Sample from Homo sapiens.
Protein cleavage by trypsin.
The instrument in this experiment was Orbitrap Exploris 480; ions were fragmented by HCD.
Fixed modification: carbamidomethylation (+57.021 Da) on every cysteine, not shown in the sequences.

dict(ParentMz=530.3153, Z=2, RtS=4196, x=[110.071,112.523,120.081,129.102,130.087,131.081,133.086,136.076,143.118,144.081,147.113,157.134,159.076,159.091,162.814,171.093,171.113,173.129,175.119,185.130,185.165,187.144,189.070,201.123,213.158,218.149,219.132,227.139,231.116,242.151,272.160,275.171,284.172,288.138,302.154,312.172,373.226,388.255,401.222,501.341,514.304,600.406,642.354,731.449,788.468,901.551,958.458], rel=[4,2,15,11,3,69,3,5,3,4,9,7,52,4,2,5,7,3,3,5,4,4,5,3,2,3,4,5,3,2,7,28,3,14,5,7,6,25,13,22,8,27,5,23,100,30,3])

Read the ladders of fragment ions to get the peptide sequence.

Precursor m/z = 530.3153, charge = 2+, neutral mass = 1058.616 Da.

Take water plus a proton (19.018) as the start and read the y series from the C-terminus:
y1 147.113: +128.095 = K
y2 218.149: +71.036 = A
y3 275.171: +57.022 = G
y4 388.255: +113.084 = L/I
y5 501.341: +113.086 = L/I
y6 600.406: +99.065 = V
y7 731.449: +131.043 = M
y8 788.468: +57.019 = G
y9 901.551: +113.083 = L/I
The whole peptide (MH+) lies 158.07 above the last y ion, matching perhaps A + S, or G + T (order unknown)

b ions in order from the N-terminus, measured from a proton (1.007):
b2 159.076: +158.069 = perhaps A + S, or G + T (order unknown)
b3 272.160: +113.084 = L/I

Result: <158.069>LGMVLLGAK, incomplete where a mass is shown. Read L as L or I.

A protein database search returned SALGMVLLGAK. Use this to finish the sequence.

SA accounts for the 158.069 gap (calc. 158.069).
Its calculated mass is 1058.616 Da, and the precursor gives 1058.616.

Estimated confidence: near certain, 99%
Fragment annotation:
mz,ion
129.102,y1-H2O
130.087,y1-NH3
131.081,a2
143.118,int. LG-CO
147.113,y1
157.134,int. AL-CO
159.076,b2
171.113,int. LG
185.130,int. AL
185.165,int. VL-CO
189.070,int. GM
201.123,y2-NH3
213.158,int. VL
218.149,y2
231.116,int. MV
242.151,int. ALG
272.160,b3
275.171,y3
288.138,int. GMV
302.154,int. LGM
388.255,y4
401.222,int. LGMV
501.341,y5
600.406,y6
731.449,y7
788.468,y8
901.551,y9